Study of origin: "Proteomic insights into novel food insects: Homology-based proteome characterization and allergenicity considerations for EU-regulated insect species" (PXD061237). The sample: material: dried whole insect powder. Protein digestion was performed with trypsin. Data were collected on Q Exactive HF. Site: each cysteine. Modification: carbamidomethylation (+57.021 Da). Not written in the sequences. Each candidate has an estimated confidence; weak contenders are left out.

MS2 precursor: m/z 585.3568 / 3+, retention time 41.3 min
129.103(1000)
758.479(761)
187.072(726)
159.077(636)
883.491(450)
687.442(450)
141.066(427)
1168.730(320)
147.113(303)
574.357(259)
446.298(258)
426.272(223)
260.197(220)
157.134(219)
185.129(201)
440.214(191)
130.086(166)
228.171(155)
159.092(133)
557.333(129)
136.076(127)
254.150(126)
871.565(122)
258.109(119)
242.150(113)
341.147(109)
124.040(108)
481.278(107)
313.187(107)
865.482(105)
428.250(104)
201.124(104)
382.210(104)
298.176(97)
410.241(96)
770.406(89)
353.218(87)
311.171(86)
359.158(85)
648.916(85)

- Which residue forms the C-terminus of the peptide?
  K, that is, lysine.

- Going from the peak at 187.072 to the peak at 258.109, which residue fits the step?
  The match is alanine (A): gap 71.037, residue mass 71.037.

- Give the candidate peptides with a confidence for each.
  {"GEATVKPSLIALQSVLK": "firm"}

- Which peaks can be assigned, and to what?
  147.11,y1
260.20,y2
446.30,y4
574.36,y5
687.44,y6
758.48,y7
871.57,y8
1168.73,y11
648.92,y12^2
187.07,b2
258.11,b3
359.16,b4
770.41,b8
883.49,b9
129.10,y1-18
130.09,y1-17
557.33,y5-17
341.15,b4-18
440.21,b5-18
865.48,b9-18
159.08,a2
157.13,IA-28 internal
185.13,IA internal
201.12,TV internal
228.17,VK internal
242.15,LQ internal
298.18,PSL internal
313.19,KPS internal
426.27,TVKP internal
428.25,LQSV internal

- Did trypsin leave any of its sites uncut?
  Count: 0.

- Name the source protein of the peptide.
  Apolipophorins (Q9U943, Locusta migratoria), residues 2295 to 2311.